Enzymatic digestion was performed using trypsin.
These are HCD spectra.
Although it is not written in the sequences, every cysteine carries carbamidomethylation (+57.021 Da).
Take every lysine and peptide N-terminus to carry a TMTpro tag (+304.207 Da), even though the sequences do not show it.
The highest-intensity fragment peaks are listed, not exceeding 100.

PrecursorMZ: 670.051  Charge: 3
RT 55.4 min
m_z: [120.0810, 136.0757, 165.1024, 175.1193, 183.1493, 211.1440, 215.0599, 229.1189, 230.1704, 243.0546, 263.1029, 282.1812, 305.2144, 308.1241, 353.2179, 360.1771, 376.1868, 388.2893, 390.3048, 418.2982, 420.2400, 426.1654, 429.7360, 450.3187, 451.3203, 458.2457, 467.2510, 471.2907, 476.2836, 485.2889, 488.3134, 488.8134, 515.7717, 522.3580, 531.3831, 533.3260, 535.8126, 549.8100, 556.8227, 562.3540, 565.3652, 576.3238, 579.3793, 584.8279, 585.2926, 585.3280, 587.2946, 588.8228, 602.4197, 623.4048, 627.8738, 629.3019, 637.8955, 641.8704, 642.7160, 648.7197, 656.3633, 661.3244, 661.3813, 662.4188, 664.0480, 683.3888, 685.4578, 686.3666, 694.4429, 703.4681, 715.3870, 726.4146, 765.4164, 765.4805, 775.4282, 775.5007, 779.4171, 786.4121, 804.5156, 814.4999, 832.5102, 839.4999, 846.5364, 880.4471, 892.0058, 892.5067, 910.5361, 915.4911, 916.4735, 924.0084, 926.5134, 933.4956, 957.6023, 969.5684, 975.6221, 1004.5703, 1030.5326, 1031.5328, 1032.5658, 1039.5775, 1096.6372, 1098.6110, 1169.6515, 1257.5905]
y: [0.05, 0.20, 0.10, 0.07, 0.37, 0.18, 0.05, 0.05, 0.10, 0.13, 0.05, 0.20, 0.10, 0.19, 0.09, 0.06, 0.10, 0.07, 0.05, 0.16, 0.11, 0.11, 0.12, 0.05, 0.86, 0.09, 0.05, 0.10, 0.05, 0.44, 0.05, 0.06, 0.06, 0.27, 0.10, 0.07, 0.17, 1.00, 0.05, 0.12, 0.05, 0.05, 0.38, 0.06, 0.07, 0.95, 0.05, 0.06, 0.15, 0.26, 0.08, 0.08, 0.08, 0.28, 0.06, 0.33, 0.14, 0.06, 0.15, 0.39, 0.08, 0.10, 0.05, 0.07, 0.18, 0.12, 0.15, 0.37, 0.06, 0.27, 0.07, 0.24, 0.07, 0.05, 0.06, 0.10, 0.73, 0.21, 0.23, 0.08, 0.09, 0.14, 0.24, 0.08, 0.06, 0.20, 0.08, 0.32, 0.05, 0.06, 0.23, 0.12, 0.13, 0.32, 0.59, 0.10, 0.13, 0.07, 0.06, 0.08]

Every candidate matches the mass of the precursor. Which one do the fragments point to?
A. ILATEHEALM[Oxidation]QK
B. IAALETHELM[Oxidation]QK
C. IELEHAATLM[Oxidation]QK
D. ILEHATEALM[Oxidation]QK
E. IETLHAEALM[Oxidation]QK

A, that is, ILATEHEALM[Oxidation]QK. Counting the matched b and y ions gives 21 for A, 10 for B, 11 for C, 17 for D and 16 for E.

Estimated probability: 0.99
Assigned peaks: 305.2144 [cleaved tag], 390.3048 [a1], 418.2982 [b1], 451.3203 [y1], 476.2836 [b6-18^2], 485.2889 [b6^2], 531.3831 [b2], 549.8100 [b7^2], 556.8227 [y7-64^2], 562.3540 [y2-17], 576.3238 [b8-18^2], 579.3793 [y2], 585.3280 [b8^2], 588.8228 [y7^2], 602.4197 [b3], 641.8704 [b9^2], 648.7197 [prec-64^3], 662.4188 [y3-64], 664.0480 [prec-18^3], 685.4578 [b4-18], 703.4681 [b4], 715.3870 [b10^2], 726.4146 [y3], 775.5007 [y4-64], 779.4171 [b11^2], 804.5156 [a5], 814.4999 [b5-18], 832.5102 [b5], 839.4999 [y4], 846.5364 [y5-64], 910.5361 [y5], 969.5684 [b6], 1004.5703 [prec^2], 1039.5775 [y6], 1098.6110 [b7], 1169.6515 [b8]